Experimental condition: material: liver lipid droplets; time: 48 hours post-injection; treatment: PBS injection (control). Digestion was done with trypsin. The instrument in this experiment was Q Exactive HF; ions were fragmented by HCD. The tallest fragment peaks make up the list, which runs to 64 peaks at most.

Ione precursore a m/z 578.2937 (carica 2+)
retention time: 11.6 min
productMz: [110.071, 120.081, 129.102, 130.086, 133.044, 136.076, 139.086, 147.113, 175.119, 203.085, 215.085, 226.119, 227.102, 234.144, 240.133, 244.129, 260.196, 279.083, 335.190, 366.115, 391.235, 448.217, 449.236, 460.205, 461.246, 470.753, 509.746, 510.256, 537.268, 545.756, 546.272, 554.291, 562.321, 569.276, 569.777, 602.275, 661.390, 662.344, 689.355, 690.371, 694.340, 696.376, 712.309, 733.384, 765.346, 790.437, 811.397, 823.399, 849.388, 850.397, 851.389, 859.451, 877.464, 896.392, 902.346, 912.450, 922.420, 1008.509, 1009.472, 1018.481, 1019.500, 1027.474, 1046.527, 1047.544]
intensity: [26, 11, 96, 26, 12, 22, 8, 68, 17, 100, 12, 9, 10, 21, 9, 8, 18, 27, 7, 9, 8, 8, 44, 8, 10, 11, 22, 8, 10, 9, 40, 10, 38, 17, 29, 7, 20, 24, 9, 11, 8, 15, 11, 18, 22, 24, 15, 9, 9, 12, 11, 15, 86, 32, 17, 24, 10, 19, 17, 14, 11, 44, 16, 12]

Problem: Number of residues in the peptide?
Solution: 10 residues long.

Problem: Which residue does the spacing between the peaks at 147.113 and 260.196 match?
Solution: The observed gap, 113.083, agrees with the residue mass of leucine or isoleucine (L/I), 113.084.

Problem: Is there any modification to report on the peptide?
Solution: None.

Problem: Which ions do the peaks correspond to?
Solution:
y1-H2O 129.102
y1 147.113
y9 1027.474
b8 896.392
precursor-NH3++ 569.777
y1-NH3 130.086
y8 912.450
imm Y 136.076
b7 765.346
y2 260.196
b9 1009.472
precursor-H2O++ 569.276
y6 696.376
y7 811.397
y4 554.291
b2-NH3 227.102
y4-NH3 537.268
b2-H2O 226.119
b4 460.205
b2 244.129
y8-NH3++ 448.217
y3 391.235
b6 602.275

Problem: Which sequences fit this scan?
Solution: KDTDAAYMIK (highly likely)
Probable co-eluting peptide: M(+15.99)MSEVIGGTSK (2+), giving y2 234.144, b2 279.083, y3 335.190, b3 366.115, y5 449.236, y6 562.321, y7 661.390, y9 877.464, y10 1008.509